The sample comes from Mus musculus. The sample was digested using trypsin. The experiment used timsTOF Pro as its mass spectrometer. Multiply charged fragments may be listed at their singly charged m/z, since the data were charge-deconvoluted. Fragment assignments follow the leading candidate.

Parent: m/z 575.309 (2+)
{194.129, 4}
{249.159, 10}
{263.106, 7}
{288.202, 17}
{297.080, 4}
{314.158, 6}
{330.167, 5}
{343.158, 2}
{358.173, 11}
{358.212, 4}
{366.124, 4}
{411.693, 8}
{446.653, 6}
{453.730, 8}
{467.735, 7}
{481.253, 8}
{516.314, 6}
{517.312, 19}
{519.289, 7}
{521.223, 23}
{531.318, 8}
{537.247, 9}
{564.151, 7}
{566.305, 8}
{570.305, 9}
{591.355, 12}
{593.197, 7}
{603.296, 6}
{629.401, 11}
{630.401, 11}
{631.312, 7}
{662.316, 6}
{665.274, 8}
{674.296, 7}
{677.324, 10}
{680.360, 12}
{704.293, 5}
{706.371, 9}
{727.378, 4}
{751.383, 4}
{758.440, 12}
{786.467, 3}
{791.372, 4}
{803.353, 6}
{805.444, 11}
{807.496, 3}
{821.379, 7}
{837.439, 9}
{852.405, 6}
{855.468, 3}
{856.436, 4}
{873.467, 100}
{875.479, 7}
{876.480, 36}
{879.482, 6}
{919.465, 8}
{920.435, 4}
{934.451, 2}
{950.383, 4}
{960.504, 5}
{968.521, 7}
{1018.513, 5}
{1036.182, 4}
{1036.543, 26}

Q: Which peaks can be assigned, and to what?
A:
- 288.202: y2
- 516.314: y4
- 629.401: y5
- 758.440: y6
- 873.467: y7
- 521.223: b4
- 856.436: y7-NH3
- 1018.513: y8-H2O
- 249.159: a2
- 566.305: precursor-H2O(2+)

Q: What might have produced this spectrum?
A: IYDEIIDLR
Match confidence: near certain
Other contenders: none